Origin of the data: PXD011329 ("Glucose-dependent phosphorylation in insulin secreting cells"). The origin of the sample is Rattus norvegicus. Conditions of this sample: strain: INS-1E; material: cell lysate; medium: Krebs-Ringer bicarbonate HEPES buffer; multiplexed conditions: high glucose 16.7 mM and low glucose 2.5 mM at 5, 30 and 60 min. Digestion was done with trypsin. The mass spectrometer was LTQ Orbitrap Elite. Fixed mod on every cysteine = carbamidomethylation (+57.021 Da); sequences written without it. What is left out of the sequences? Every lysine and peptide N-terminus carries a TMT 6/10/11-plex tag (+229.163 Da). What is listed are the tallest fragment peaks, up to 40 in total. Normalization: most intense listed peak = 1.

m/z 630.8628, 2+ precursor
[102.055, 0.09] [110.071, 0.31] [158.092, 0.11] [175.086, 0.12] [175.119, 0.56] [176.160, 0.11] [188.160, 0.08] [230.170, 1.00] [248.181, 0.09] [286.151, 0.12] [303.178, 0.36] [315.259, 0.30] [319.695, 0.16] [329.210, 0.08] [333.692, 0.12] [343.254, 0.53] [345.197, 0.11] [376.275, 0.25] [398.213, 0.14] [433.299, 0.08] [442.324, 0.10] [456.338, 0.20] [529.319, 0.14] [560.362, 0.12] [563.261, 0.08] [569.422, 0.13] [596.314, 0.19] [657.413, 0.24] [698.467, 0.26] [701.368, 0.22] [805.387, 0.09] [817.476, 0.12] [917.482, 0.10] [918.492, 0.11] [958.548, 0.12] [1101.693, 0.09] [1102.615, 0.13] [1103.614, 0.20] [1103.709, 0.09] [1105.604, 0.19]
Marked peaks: {"tag ion": 230.170, "y1": 175.119, "b1": 343.254, "y2": 303.178, "a1": 315.259, "b4": 698.467, "b2": 456.338, "b3": 569.422, "b6": 958.548, "y2-NH3": 286.151, "y1-NH3": 158.092, "immonium E": 102.055, "y6": 805.387, "y4": 563.261}
Call: LLIEMEQR
Assignment confidence: 99%
Alternatives: n/a
Modifications: only the fixed ones; Precursor mass error: -0.0 ppm; Intensity explained: 52%; Backbone bonds with an ion: 6 of 7; Protein match: Creatine kinase B-type (Ckb, P07335); Protein's organism: Rattus norvegicus; Precursor neutral mass: 1259.711 Da; Order not fixed by the main ion series: M5-E6